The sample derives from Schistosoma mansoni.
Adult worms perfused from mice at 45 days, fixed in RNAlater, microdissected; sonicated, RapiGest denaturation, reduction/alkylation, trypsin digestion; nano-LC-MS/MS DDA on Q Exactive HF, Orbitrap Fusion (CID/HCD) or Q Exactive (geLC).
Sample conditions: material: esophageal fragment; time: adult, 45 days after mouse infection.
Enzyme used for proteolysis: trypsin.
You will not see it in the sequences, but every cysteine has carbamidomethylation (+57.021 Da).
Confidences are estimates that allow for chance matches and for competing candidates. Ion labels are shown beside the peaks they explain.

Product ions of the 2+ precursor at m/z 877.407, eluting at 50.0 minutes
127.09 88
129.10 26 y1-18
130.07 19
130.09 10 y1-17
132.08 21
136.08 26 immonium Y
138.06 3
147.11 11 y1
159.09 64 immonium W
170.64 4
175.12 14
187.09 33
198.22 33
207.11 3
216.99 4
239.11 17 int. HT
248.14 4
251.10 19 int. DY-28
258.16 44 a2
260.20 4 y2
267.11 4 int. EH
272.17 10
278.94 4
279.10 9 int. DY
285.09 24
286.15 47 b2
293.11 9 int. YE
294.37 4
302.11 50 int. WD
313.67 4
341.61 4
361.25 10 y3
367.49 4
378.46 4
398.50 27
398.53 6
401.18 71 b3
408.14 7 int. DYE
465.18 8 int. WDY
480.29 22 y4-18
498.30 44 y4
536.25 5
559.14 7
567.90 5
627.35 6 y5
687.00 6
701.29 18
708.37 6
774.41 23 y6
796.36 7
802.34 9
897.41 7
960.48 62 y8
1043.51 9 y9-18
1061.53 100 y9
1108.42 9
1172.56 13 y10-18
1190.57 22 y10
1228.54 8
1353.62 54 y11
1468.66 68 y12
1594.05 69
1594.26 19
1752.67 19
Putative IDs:
* VWDYETGEFEHTLK - 0.99
Modifications: none
Molecular formula: C81H112N18O26
Theoretical neutral mass: 1752.7995 Da
Share of listed intensity explained: 63%
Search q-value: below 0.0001
Precursor neutral mass: 1752.799 Da
Order not shown by the fragments: V1-W2, G7-E8